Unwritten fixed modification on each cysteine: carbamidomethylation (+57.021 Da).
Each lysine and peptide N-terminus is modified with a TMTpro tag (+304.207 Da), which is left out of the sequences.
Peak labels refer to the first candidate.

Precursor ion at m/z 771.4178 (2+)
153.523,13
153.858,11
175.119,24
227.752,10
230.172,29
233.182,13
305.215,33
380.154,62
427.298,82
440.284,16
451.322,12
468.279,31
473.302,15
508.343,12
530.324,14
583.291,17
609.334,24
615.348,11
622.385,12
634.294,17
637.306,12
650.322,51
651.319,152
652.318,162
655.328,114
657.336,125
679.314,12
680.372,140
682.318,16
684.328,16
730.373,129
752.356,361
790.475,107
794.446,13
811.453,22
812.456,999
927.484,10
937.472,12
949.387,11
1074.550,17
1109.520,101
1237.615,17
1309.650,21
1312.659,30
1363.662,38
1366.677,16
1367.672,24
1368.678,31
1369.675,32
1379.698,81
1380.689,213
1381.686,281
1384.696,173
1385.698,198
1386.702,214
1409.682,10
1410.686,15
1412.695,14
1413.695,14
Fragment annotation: y1 +K 451.322 | y2 +G 508.343 | y3 +N 622.385 | y5 +PA 790.475 | y6 +D[+21.9819] 927.484 | y7 +F 1074.550 | b1 +Y 468.279 | b2 +F 615.348 | b3 +D[+21.9819] 752.356 | a1 440.284 | intact tag 305.215
Candidates: {"YFDPANGK, carrying a sodium ion in place of a proton (+21.982 Da) at an undetermined site": "uncertain, 40%", "something unlisted": "uncertain, 60%"}

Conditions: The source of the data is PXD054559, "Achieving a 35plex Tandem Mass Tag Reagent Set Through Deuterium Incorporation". Source organism: Homo sapiens. Sample details: material: cells. Cleaved with trypsin. The data were collected using HCD fragmentation.